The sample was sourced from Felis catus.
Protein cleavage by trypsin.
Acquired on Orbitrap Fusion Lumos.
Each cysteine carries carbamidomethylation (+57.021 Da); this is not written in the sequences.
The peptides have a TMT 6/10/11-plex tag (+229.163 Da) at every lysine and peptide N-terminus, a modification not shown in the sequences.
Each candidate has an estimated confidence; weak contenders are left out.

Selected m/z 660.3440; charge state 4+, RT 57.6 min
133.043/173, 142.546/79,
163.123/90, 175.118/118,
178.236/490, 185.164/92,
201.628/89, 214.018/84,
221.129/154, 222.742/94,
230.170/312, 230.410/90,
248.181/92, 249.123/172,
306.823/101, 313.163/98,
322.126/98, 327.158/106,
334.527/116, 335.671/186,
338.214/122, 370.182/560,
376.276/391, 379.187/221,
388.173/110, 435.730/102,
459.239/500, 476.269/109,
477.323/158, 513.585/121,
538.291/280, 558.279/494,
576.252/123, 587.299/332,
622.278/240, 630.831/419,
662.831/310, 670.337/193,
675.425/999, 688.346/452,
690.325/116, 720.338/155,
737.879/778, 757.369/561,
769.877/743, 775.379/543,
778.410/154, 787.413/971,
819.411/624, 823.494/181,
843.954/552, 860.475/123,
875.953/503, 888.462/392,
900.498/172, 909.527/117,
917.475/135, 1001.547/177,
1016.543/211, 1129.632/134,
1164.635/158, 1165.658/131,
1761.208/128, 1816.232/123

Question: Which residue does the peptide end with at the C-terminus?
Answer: That is arginine (R).

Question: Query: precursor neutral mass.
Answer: 2637.347 Da, from (m/z − 1.00728) × 4.

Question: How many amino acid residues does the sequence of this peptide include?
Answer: Peptide length = 19 residues.

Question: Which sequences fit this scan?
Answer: GGDQTSLLVVDKETDHM(ox)YR
Estimated confidence: firm, 99%

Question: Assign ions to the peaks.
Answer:
y1+: 175.118
whole tag: 230.170
b3+: 459.239
y10+++: 513.585
y4-CH4SO+: 558.279
b4+: 587.299
y4+: 622.278
y8-CH4SO++: 630.831
y8++: 662.831
b5-H2O+: 670.337
b5+: 688.346
y9++: 720.338
y10-CH4SO++: 737.879
b6-H2O+: 757.369
y10++: 769.877
b6+: 775.379
y11-CH4SO++: 787.413
y11++: 819.411
y12-CH4SO++: 843.954
y12++: 875.953
b7+: 888.462
b8+: 1001.547